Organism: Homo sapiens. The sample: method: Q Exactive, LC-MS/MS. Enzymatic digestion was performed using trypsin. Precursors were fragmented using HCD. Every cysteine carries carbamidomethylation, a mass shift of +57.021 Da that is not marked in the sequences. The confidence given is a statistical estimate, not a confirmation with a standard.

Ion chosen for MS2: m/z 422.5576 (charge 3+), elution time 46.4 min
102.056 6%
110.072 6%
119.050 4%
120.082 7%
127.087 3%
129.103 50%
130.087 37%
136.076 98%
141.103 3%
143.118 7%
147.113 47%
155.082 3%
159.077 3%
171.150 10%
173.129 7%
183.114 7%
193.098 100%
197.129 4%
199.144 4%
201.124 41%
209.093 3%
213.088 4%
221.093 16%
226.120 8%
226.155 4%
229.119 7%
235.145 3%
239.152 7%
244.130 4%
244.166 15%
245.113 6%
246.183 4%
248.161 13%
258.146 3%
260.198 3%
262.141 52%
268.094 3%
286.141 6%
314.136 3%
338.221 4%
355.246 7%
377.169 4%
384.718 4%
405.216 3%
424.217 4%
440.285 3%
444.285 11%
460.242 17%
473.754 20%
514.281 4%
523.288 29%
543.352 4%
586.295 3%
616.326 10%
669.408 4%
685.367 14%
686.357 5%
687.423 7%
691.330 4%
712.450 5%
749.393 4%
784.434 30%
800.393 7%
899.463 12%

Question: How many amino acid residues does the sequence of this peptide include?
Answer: Number of residues: 12.

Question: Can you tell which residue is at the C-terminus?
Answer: Lysine, written K.

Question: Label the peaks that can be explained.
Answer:
* 129.103 = y1-H2O
* 130.087 = y1-NH3
* 136.076 = immonium Y
* 147.113 = y1
* 171.150 = int VV-CO
* 173.129 = int IS-CO
* 183.114 = int IS-H2O
* 193.098 = a2
* 199.144 = int VV
* 201.124 = int IS
* 221.093 = b2
* 244.130 = y2-H2O
* 245.113 = y2-NH3
* 258.146 = int ISG
* 262.141 = y2
* 355.246 = int VVR
* 377.169 = y3
* 424.217 = y8++
* 473.754 = y9++
* 514.281 = y10-H2O++
* 523.288 = y10++
* 691.330 = y7

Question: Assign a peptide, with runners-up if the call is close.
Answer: GYVVRISGGN[Deamidated]DK
Match probability: 99%
Runners-up: nothing close

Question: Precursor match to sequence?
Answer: m/z (calc) = 422.5543; error = +7.7 ppm.

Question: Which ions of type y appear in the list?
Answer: y1, y2, y3, y7, y8, y9 and y10.

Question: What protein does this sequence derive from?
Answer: Small ribosomal subunit protein eS6 (RPS6, P62753), residues 47 to 58.